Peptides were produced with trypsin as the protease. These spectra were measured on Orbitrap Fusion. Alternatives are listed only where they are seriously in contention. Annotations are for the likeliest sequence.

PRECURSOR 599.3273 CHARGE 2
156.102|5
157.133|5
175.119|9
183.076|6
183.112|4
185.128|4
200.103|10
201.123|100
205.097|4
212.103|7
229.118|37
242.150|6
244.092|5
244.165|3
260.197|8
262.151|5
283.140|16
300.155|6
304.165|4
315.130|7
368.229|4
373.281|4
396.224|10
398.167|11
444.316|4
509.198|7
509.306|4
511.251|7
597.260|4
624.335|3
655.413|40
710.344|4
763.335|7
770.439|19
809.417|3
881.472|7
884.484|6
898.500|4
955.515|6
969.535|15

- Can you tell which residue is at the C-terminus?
  K (lysine).

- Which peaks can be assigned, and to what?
  260.197 = y2+, 373.281 = y3+, 444.316 = y4+, 655.413 = y6+, 770.439 = y7+, 898.500 = y8+, 969.535 = y9+, 229.118 = b2+, 300.155 = b3+, 881.472 = y8-NH3+, 201.123 = a2+, 157.133 = int(IA-CO), 185.128 = int(IA), 200.103 = int(AQ), 212.103 = int(PN), 244.092 = int(QD), 283.140 = int(PNA), 315.130 = int(AQD), 396.224 = int(PNAI), 398.167 = int(DPNA), 509.306 = int(PNAIL)

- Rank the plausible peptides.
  {"DIAQDPNAILK": 0.99}

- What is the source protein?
  Methyltransferase-like protein (SPO3260, Q5LNE5, Ruegeria pomeroyi), residues 148 to 158.

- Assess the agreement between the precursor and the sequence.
  Theory gives m/z 599.3273; the error is then 0.0 ppm.

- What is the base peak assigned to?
  For m/z 201.123, the assignment is a2+: the first 2 residues (DI), charge 1+, minus CO.